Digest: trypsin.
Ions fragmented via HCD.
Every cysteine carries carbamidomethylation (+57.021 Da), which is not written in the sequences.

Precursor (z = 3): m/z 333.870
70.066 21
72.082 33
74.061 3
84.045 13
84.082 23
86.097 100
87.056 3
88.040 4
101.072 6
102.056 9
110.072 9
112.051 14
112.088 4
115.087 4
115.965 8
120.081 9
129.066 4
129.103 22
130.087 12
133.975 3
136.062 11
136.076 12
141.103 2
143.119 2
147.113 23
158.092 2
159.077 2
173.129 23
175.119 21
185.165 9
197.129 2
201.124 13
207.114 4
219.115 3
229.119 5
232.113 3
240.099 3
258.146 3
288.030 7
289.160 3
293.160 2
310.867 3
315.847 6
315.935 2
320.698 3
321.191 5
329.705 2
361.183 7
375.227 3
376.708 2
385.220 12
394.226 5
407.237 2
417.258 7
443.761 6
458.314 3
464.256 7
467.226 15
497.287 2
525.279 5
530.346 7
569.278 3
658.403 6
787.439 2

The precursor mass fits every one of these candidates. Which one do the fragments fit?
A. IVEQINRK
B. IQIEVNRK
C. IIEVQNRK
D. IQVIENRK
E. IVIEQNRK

The answer is A, IVEQINRK.

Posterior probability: 99%
Peak identities: immonium V = 72.082, y1++ = 74.061, immonium E-H2O = 84.045, immonium K-NH3 = 84.082, immonium L/I = 86.097, immonium N = 87.056, immonium Q = 101.072, immonium E = 102.056, immonium R-NH3 = 112.088, y1-H2O+ = 129.103, y1-NH3+ = 130.087, y1+ = 147.113, a2+ = 185.165, int VE-CO = 201.124, int VE = 229.119, y5-NH3++ = 321.191, y5++ = 329.705, y6-H2O++ = 385.220, y6++ = 394.226, y3+ = 417.258, y7++ = 443.761, y4+ = 530.346, y5+ = 658.403, y6+ = 787.439